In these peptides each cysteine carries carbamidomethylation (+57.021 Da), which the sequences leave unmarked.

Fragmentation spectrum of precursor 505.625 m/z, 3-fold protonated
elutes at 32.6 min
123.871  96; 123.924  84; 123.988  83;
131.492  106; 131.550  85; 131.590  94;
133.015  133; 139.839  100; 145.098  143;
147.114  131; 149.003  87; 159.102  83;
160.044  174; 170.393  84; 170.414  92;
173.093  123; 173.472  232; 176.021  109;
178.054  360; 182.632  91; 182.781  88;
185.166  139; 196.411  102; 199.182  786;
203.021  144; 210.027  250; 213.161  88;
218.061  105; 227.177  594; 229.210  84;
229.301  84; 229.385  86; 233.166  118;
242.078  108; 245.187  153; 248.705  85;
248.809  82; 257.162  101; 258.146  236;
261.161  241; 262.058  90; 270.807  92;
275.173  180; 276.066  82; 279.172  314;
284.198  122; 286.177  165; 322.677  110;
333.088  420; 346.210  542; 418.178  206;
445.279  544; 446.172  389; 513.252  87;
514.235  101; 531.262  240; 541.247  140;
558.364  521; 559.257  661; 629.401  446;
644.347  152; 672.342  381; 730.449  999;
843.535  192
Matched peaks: 147.114: y1+ +K; 275.173: y2+ +Q; 346.210: y3+ +A; 445.279: y4+ +V; 558.364: y5+ +L; 629.401: y6+ +A; 730.449: y7+ +T; 843.535: y8+ +I; 227.177: b2+ +II; 284.198: b3+ +G; 559.257: b5+ +CD; 672.342: b6+ +I; 257.162: y2-H2O+; 258.146: y2-NH3+; 541.247: b5-H2O+; 199.182: a2+; 531.262: a5+; 644.347: a6+; 145.098: int TA-CO; 173.093: int TA; 185.166: int LV-CO; 213.161: int LV; 218.061: int GC; 276.066: int CD; 286.177: int ITA; 333.088: int GCD; 446.172: int IGCD
Sequence: IIGCDIITALVAQK (99%)
Modifications: only the fixed ones; Elemental formula: C67H119N17O20S; Share of listed intensity explained: 65%; Source protein: Phosphomannomutase (MANB, Q1Q013); Residues: 309-322; Taxon: Kuenenia stuttgartiensis

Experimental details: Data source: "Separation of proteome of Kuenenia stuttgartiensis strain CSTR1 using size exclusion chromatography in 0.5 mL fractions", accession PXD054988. Species: Candidatus Kuenenia stuttgartensis. Sample details: run type: fraction series; strain: CSTR1; material: cell extract; extract: size exclusion fraction F18 (0.5 mL); fraction: F18. The digesting enzyme was trypsin. Run on Orbitrap Fusion, fragmented with HCD.